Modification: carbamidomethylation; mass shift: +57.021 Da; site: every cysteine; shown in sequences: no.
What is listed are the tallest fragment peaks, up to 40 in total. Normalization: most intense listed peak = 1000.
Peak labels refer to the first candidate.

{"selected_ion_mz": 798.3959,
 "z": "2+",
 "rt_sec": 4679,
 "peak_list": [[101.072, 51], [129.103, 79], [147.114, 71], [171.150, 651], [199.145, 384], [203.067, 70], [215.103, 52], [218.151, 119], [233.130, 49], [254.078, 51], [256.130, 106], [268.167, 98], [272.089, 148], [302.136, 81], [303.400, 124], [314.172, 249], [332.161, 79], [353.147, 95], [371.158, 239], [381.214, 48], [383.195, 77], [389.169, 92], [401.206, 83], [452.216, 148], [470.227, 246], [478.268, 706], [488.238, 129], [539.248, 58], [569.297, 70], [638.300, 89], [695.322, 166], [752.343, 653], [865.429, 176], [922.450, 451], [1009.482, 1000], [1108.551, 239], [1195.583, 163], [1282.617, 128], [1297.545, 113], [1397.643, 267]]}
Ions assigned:
y1	147.114
y2	218.151
y3	381.214
y4	478.268
y5	638.300
y6	695.322
y7	752.343
y8	865.429
y9	922.450
y10	1009.482
y11	1108.551
y12	1195.583
y13	1282.617
y14	1397.643
b2	199.145
b3	314.172
b4	401.206
b5	488.238
y1-H2O	129.103
b4-H2O	383.195
b5-H2O	470.227
b6-H2O	569.297
a2	171.150
DS internal	203.067
VD internal	215.103
VDS internal	302.136
PYA internal	332.161
VDSS internal	389.169
Peptide: VVDSSVSGLGGCPYAK - confident, 99%
Mods: only the fixed ones
Calculated mass: 1594.7661 Da
Precursor error: +7.0 ppm
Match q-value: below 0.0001
Observed mass: 1594.777 Da
Residues whose order the peaks leave open: none

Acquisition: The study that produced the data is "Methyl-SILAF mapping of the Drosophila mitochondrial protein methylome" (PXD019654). Biological source: Drosophila melanogaster. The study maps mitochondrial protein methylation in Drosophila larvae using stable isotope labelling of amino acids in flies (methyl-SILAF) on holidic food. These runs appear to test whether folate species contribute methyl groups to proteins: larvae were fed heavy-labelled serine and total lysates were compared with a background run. Proteins were cut into peptides with trypsin. Fragmentation was done with HCD.